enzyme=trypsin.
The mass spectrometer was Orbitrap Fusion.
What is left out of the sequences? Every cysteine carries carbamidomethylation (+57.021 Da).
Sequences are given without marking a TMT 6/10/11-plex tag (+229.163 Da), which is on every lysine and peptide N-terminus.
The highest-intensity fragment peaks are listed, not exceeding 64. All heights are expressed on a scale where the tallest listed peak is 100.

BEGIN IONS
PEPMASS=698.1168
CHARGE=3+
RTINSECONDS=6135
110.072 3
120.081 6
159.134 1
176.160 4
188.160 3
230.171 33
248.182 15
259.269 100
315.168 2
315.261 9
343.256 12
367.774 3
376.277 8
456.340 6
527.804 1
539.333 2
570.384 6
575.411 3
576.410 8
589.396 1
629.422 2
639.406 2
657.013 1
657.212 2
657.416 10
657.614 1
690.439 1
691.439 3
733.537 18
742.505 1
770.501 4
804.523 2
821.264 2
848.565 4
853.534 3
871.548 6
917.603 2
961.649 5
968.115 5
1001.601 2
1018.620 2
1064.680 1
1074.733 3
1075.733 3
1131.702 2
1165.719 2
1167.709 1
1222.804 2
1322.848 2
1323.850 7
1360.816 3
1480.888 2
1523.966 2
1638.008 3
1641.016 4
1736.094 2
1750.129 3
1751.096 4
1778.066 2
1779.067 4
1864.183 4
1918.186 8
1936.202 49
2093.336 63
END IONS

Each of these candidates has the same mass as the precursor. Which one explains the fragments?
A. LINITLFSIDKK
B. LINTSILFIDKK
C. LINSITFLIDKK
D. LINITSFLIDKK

C, LINSITFLIDKK. Matched b and y ions stand at 8 for A, 9 for B, 14 for C and 11 for D.

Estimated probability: 0.99
Assigned peaks: 120.081 F immonium; 230.171 tag ion; 315.168 internal INS; 315.261 a1; 343.256 b1; 376.277 y1; 456.340 b2; 570.384 b3; 629.422 a4; 639.406 b4-18; 657.416 b4; 733.537 y2; 742.505 a5; 770.501 b5; 848.565 y3; 853.534 b6-18; 871.548 b6; 961.649 y4; 1018.620 b7; 1074.733 y5; 1075.733 y5 M+1; 1131.702 b8; 1322.848 y7